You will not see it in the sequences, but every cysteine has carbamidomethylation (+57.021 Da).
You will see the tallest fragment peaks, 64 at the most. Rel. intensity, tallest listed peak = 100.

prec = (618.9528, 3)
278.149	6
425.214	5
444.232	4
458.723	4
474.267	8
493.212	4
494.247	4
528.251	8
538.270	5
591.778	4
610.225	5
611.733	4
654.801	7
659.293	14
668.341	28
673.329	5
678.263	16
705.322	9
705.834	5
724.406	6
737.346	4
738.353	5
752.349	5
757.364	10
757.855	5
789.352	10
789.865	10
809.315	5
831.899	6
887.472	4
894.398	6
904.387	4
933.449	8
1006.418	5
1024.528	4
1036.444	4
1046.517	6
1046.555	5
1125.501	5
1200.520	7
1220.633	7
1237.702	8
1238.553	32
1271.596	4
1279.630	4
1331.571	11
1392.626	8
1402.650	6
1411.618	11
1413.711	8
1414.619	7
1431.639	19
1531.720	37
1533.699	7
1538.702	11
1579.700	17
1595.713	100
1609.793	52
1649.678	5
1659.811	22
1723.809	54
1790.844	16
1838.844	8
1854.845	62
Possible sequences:
1) MKGETM(ox)DLQHGSVFMK, probability 98%
Mods: oxidation on M6
Elemental formula: C78H127N21O25S3
Monoisotopic mass: 1853.8474 Da
Precursor mass error: -5.8 ppm
Cleavages seen: 11 of 15
Taxon: Mus musculus
Observed mass: 1853.837 Da
Peak identities:
- y2, 278.15
- y3, 425.21
- y8-NH3++, 458.72
- y11++, 654.80
- y6, 668.34
- y12-CH4SO++, 673.33
- y12++, 705.32
- b14++, 789.35
- y14-NH3++, 789.87
- b7, 809.32
- b8-H2O, 904.39
- y8, 933.45
- y9, 1046.56
- b12, 1331.57
- y12-NH3, 1392.63
- y14-CH4SO, 1531.72
- y13, 1538.70
- y14, 1595.71
- y15-CH4SO, 1659.81
- y15, 1723.81
- p, 1854.85

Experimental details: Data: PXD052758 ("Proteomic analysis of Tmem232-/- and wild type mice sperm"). The sample is from Mus musculus. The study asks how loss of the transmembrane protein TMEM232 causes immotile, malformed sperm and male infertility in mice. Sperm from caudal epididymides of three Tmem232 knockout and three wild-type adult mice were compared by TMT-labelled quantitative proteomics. Enzyme used for proteolysis: trypsin. Instrument of acquisition: timsTOF Pro. Charge deconvolution was applied to those fragments whose charge was readable.